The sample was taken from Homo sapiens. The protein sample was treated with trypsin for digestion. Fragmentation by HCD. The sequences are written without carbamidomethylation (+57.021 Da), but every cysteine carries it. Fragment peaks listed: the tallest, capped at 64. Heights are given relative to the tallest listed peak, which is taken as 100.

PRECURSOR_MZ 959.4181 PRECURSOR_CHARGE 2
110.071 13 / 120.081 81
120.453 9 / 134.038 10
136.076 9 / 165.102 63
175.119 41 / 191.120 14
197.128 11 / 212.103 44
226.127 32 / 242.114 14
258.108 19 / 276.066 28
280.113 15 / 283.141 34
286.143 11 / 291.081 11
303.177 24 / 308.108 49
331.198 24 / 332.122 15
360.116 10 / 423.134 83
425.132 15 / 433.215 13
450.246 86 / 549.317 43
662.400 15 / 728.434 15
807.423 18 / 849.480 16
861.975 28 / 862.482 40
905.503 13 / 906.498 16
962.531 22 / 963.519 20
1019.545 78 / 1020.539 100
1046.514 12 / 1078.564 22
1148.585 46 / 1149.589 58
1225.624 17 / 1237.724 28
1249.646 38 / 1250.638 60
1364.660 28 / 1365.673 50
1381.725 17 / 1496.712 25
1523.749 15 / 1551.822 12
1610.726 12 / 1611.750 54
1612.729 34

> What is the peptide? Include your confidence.
FCDMDTEGGGWLVFQR
Estimated probability: 0.99

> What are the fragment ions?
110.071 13 n/a / 120.081 81 immonium F
120.453 9 n/a / 134.038 10 n/a
136.076 9 n/a / 165.102 63 n/a
175.119 41 y_1+ / 191.120 14 n/a
197.128 11 n/a / 212.103 44 n/a
226.127 32 n/a / 242.114 14 n/a
258.108 19 n/a / 276.066 28 n/a
280.113 15 a_2+ / 283.141 34 n/a
286.143 11 n/a / 291.081 11 n/a
303.177 24 y_2+ / 308.108 49 b_2+
331.198 24 n/a / 332.122 15 n/a
360.116 10 n/a / 423.134 83 b_3+
425.132 15 n/a / 433.215 13 y_3-NH3+
450.246 86 y_3+ / 549.317 43 y_4+
662.400 15 y_5+ / 728.434 15 n/a
807.423 18 n/a / 849.480 16 n/a
861.975 28 n/a / 862.482 40 n/a
905.503 13 y_7+ / 906.498 16 n/a
962.531 22 y_8+ / 963.519 20 n/a
1019.545 78 y_9+ / 1020.539 100 n/a
1046.514 12 n/a / 1078.564 22 n/a
1148.585 46 y_10+ / 1149.589 58 y_10+ iso1
1225.624 17 n/a / 1237.724 28 n/a
1249.646 38 y_11+ / 1250.638 60 n/a
1364.660 28 y_12+ / 1365.673 50 n/a
1381.725 17 n/a / 1496.712 25 n/a
1523.749 15 n/a / 1551.822 12 n/a
1610.726 12 y_14+ / 1611.750 54 n/a
1612.729 34 n/a